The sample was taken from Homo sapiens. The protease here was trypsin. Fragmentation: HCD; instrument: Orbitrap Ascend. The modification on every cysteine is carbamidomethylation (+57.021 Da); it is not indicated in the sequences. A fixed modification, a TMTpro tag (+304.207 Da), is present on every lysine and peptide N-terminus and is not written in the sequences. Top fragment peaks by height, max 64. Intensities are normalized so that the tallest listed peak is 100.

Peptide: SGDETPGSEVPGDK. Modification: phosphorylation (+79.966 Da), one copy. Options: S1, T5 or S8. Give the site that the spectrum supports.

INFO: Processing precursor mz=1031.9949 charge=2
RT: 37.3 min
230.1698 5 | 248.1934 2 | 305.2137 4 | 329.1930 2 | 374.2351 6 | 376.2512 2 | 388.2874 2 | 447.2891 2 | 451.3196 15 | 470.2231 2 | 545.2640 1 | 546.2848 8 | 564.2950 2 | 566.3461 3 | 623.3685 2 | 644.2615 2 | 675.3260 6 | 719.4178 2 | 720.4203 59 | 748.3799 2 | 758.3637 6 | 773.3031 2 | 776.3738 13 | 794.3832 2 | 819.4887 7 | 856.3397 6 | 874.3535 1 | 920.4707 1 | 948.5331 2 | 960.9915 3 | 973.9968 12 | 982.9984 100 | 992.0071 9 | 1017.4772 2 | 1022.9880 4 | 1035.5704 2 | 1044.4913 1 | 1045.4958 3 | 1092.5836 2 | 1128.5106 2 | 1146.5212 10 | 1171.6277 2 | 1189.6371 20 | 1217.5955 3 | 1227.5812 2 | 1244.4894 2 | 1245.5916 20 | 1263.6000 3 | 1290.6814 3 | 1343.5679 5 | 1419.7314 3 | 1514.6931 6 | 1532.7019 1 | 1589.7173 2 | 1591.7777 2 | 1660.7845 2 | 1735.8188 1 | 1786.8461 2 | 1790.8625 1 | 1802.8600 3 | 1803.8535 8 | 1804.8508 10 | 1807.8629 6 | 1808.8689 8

The observation of b3 at 644.2615, y10 at 1290.6814 and y11 at 1419.7314 is consistent with S1 and inconsistent with T5. Evidence: y9 at 1189.6371, y10 at 1290.6814 and y11 at 1419.7314. Fits S1. Does not fit S8. Site: S1. Peptide: S(ph)GDETPGSEVPGDK.

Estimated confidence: very high
Annotation: {"982.9984": "prec-H3PO4++", "720.4203": "y4", "1245.5916": "b10-H3PO4", "1189.6371": "y9", "451.3196": "y1", "776.3738": "b5-H3PO4", "1146.5212": "b9-H3PO4", "546.2848": "b3-H3PO4", "819.4887": "y5", "856.3397": "b5-H2O", "675.3260": "b4-H3PO4", "1514.6931": "b13-H3PO4", "1343.5679": "b10", "1022.9880": "prec-H2O++", "305.2137": "whole tag", "1290.6814": "y10", "1419.7314": "y11", "566.3461": "y2", "644.2615": "b3", "1035.5704": "y7", "1171.6277": "y9-H2O", "773.3031": "b4", "1092.5836": "y8", "1591.7777": "y13", "1244.4894": "b9", "948.5331": "y6", "623.3685": "y3", "470.2231": "PGSEV internal", "1017.4772": "b8-H3PO4", "874.3535": "b5"}